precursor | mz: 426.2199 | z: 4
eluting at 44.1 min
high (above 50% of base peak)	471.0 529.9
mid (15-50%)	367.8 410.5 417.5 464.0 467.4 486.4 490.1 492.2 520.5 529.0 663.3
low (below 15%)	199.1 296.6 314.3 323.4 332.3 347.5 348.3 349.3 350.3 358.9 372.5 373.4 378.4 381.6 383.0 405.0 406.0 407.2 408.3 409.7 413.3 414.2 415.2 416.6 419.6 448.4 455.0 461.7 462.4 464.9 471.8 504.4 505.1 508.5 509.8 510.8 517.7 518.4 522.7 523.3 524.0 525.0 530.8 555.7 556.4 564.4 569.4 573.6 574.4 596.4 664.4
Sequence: SM(ox)NKDAVGQSVHTIAK
Chance of being right: 0.99
Mods: oxidation on M2; Calculated mass: 1700.8516 Da; Precursor mass error: -0.6 ppm; Intensity explained: 29%; Cleavages seen: 5 of 15; Order not fixed by the main ion series: S1-N3, K4-A6, Q9-V11, H12-K16
Fragment matches: 332.3 is b6^2, 347.5 is y10^3, 349.3 is b3, 350.3 is b3+i, 381.6 is b7^2, 410.5 is b8^2, 471.0 is y9^2, 520.5 is y10^2, 569.4 is y5, 663.3 is b6, 664.4 is b6+i

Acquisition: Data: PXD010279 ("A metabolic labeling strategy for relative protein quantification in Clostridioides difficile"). Taxonomy: Clostridioides difficile 630. Sample conditions: strain: 630Δerm; material: cells; extract: cytosolic protein fraction; medium: brain heart infusion (BHI) complex medium; time: late exponential phase; internal standard: 15N-labelled cells grown on 15N-CDCM. Enzyme used for proteolysis: trypsin. Instrument: LTQ Orbitrap Velos; fragmentation: CID. Fragments were measured at unit resolution, so match them within 0.5 m/z.